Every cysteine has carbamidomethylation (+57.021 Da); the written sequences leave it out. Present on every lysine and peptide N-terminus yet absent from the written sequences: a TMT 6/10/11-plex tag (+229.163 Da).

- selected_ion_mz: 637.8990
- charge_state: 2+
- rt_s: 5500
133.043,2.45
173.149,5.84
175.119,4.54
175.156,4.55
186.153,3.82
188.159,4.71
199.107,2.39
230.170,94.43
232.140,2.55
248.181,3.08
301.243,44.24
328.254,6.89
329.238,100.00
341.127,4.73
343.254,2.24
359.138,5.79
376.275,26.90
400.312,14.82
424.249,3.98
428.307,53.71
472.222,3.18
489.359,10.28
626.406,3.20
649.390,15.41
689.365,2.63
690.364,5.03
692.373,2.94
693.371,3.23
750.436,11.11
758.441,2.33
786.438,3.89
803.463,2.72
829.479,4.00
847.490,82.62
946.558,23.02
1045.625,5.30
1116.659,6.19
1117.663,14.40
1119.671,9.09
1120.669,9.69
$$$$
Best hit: VVPTCLK (confidence 0.99)
Calculated monoisotopic mass: 1273.7834 Da; Precursor mass error: +0.1 ppm; Explained intensity: 84%; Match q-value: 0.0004; Stretches of unproven order: none
Peak identities: 133.043: imm(C(cam)); 199.107: int. PT; 230.170: intact tag; 301.243: a1; 329.238: b1; 341.127: int. PTC-H2O; 359.138: int. PTC; 376.275: y1; 400.312: a2; 424.249: y5²⁺; 428.307: b2; 472.222: int. PTCL; 489.359: y2; 626.406: b4; 649.390: y3; 750.436: y4; 758.441: a5; 786.438: b5; 829.479: y5-H2O; 847.490: y5; 946.558: y6

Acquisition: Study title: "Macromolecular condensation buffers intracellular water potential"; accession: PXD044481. The analysed material came from Mus musculus. Experimental condition: material: primary lung fibroblasts; tmt channels: control, hypoosmotic, hyperosmotic, low temperature, high temperature (duplicates) mixed in one run. The digestion used trypsin. Mass spectrometer Q Exactive, fragmentation HCD.